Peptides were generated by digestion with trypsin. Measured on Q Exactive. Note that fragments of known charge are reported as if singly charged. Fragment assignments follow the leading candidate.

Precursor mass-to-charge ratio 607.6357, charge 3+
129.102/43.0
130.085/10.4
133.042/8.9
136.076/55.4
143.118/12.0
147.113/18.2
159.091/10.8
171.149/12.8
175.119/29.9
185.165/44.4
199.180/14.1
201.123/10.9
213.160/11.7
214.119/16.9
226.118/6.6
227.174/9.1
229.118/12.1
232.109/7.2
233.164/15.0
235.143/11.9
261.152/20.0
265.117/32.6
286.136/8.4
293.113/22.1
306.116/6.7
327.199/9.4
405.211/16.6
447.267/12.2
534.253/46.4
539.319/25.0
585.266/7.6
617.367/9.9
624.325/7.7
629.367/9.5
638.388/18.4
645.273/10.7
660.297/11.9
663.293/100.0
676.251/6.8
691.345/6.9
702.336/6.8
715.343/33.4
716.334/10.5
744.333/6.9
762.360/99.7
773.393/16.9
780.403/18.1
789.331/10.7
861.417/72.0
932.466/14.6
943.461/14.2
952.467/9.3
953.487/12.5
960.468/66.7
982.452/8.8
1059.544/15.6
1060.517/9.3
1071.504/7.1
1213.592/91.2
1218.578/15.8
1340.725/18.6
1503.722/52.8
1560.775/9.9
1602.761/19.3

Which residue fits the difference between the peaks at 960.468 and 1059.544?
The interval measures 99.076 and matches valine (V), residue mass 99.068.

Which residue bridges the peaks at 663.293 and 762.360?
The peaks are 99.067 apart, matching valine (V) with residue mass 99.068.

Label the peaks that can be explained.
175.119 y1, 405.211 y3, 534.253 y4, 663.293 y5, 762.360 y6, 861.417 y7, 293.113 b2, 960.468 b8, 1059.544 b9, 645.273 y5-H2O, 943.461 y8-NH3, 265.117 a2, 932.466 a8, 201.123 VE-CO internal, 229.118 VE internal, 539.319 PKDVV internal, 638.388 PKDVVV internal, 136.076 imm Y

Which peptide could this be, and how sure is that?
YEEPKDVVVVEETER 0.99

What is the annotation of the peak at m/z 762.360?
The ion observed at m/z 762.360 is y6. It represents the last 6 residues (VEETER), charge 1+.

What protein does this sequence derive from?
Staphylococcal nuclease domain-containing protein 1 (NEMVEDRAFT_v1g183195, A7RXU0), residues 654 to 668.